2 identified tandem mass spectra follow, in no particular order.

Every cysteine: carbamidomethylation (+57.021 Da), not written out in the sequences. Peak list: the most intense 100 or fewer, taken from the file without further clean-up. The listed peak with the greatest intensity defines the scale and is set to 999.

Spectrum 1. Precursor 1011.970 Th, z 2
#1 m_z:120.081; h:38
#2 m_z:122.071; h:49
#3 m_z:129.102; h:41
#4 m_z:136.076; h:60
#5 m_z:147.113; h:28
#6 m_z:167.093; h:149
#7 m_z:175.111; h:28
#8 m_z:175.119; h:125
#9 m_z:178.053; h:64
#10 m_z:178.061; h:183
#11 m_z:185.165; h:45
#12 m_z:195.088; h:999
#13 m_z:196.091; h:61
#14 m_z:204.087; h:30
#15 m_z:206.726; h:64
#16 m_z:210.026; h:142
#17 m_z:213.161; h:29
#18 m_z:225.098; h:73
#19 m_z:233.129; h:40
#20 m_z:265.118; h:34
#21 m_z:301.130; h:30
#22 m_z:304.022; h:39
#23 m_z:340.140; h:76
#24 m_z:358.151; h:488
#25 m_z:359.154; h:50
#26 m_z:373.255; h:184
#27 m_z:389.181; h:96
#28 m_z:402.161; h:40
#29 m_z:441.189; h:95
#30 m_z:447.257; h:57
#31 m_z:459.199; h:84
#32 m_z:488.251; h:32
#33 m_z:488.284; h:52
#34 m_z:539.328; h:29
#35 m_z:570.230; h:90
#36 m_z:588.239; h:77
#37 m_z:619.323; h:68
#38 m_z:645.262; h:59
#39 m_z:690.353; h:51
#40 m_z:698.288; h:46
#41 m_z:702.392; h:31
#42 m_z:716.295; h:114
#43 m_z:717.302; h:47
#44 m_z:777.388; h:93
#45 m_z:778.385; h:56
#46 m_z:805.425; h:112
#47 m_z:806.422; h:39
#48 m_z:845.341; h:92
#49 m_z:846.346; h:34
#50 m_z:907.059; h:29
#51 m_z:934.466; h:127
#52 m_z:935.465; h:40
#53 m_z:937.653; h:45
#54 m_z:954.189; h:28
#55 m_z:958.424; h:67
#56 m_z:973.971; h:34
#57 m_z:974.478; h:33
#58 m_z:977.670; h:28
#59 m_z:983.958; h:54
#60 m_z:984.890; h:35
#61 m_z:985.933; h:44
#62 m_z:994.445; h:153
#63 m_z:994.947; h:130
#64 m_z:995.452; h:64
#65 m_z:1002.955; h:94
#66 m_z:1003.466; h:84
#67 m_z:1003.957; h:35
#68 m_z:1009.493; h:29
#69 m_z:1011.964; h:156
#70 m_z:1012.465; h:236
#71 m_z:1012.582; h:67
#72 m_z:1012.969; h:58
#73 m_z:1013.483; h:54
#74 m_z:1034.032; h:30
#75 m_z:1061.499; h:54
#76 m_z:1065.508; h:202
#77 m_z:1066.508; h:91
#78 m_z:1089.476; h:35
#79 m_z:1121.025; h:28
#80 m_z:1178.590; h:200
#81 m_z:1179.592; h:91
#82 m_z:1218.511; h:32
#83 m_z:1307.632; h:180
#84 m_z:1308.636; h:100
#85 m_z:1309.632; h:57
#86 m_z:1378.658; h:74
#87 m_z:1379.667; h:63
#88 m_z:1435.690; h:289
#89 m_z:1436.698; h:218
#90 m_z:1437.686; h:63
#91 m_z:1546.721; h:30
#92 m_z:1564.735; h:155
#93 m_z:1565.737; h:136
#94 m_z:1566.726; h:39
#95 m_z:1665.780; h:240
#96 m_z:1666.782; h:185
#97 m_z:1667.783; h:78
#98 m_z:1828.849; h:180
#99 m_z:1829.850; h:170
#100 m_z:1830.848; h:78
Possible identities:
1) GHYTEGAELMESVMDVVR: 0.99
Ion assignments: {"195.09": "b2", "358.15": "b3", "1435.69": "y13", "1665.78": "y15", "1012.47": "parent(2+)+i", "1436.70": "y13+i", "1065.51": "y9", "1178.59": "y10", "1666.78": "y15+i", "373.26": "y3", "1307.63": "y11", "1828.85": "y16", "1829.85": "y16+i", "1011.96": "parent(2+)", "1564.74": "y14", "167.09": "a2", "1565.74": "y14+i", "934.47": "y8", "175.12": "y1", "716.30": "b7", "805.43": "y7", "1308.64": "y11+i", "441.19": "b4-H2O", "1002.96": "parent-H2O(2+)", "845.34": "b8", "1179.59": "y10+i", "1066.51": "y9+i", "570.23": "b5-H2O", "459.20": "b4", "1667.78": "y15+2i", "1830.85": "y16+2i", "588.24": "b5", "340.14": "b3-H2O", "1378.66": "y12", "619.32": "y5", "958.42": "b9", "1379.67": "y12+i", "196.09": "b2+i", "136.08": "imm. Y", "645.26": "b6", "1012.97": "parent(2+)+2i", "1309.63": "y11+2i", "488.28": "y4", "359.15": "TEGA internal", "717.30": "b7+i", "698.29": "b7-H2O", "935.47": "y8+i", "806.42": "y7+i", "1089.48": "b10", "265.12": "YT internal", "846.35": "b8+i", "1218.51": "b11", "301.13": "HY internal", "1546.72": "y14-H2O"}

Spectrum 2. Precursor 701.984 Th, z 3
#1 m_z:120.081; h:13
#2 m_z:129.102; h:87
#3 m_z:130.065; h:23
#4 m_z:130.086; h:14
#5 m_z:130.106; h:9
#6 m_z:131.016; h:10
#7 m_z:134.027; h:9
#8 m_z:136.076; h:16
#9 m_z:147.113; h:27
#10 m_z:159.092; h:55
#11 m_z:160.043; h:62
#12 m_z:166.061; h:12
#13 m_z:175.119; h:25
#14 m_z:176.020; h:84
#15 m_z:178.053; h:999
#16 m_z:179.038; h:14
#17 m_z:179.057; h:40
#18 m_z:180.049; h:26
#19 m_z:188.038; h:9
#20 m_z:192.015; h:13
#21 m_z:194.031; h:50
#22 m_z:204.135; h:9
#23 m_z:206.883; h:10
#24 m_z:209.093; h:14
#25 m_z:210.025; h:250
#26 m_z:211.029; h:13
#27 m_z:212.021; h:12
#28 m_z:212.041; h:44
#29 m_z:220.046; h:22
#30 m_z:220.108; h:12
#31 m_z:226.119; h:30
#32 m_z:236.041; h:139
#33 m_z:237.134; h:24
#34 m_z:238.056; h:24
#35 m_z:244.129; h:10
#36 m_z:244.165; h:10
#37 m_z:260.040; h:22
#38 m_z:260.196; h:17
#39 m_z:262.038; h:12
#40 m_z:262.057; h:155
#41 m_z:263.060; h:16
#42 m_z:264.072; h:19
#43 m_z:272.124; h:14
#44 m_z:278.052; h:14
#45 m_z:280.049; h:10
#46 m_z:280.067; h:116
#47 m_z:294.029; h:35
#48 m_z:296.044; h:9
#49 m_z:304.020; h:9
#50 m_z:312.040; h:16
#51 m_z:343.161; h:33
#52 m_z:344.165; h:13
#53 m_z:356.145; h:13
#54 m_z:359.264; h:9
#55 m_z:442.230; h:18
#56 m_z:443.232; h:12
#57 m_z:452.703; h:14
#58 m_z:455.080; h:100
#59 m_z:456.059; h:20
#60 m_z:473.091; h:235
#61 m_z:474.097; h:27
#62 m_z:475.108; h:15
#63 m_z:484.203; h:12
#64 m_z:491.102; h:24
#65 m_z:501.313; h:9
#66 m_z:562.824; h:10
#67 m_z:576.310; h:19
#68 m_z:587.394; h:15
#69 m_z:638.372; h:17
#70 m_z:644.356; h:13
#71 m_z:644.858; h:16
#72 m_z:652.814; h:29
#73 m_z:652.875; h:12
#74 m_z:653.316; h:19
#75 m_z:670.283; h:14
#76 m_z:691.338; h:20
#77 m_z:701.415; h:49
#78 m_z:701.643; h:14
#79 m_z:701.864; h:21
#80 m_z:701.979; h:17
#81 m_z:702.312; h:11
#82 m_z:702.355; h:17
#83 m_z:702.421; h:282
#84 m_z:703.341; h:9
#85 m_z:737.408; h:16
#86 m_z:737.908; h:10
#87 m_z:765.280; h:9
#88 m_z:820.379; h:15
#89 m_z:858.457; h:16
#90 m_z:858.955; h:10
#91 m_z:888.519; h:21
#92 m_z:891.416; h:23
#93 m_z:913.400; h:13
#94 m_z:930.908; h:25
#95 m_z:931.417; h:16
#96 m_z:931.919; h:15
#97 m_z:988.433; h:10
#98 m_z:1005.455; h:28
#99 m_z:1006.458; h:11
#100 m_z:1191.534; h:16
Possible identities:
1) DKPEEQWWNAEDSEGKR: 0.90
Ion assignments: {"159.09": "imm. W", "226.12": "b2-H2O", "1005.46": "y9", "930.91": "y15(2+)", "175.12": "y1", "891.42": "y8", "691.34": "y6", "576.31": "y5", "701.98": "parent(3+)", "1191.53": "y10", "931.42": "y15(2+)+i", "820.38": "y7", "931.92": "y15(2+)+2i", "913.40": "b7", "1006.46": "y9+i", "702.31": "parent(3+)+i", "988.43": "y9-NH3", "244.13": "b2"}

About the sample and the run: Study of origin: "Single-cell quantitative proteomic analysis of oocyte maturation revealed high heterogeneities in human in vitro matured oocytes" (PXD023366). This sample is of Homo sapiens origin. Sample details: material: oocyte (single cell); time: metaphase II; treatment: in vitro maturation. Protease for the digest: trypsin. The fragmentation method was HCD, and the measurements were made on Q Exactive HF.